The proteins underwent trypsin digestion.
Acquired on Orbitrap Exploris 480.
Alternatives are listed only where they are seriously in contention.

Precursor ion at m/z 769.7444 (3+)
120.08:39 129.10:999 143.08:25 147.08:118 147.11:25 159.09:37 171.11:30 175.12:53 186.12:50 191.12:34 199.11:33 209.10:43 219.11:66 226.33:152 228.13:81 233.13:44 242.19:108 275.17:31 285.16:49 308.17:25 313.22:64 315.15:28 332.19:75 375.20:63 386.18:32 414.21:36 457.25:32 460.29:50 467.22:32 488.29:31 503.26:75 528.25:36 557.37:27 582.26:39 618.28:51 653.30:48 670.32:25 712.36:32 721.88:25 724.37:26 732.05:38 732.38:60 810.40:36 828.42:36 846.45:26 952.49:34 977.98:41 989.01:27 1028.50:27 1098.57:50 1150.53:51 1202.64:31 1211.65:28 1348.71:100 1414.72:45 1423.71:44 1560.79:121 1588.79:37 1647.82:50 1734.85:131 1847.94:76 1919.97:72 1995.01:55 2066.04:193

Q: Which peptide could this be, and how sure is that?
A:
* IKAFLSSPDHLNRPIN(+0.98)GNGKQ (0.95)
* IKAFLSSPDHLNRPINGN(+0.98)GKQ (0.05)
The site of the modification is ambiguous.

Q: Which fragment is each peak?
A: 147.08 y1, 275.17 y2, 332.19 y3, 503.26 y5, 618.28 y6, 828.42 y8, 1098.57 y10, 1211.65 y11, 1348.71 y12, 1560.79 y14, 1647.82 y15, 1734.85 y16, 1847.94 y17, 1995.01 y18, 2066.04 y19, 732.05 y20^3, 242.19 b2, 313.22 b3, 460.29 b4, 989.01 y18-H2O^2, 120.08 F immonium, 732.38 y20^3+i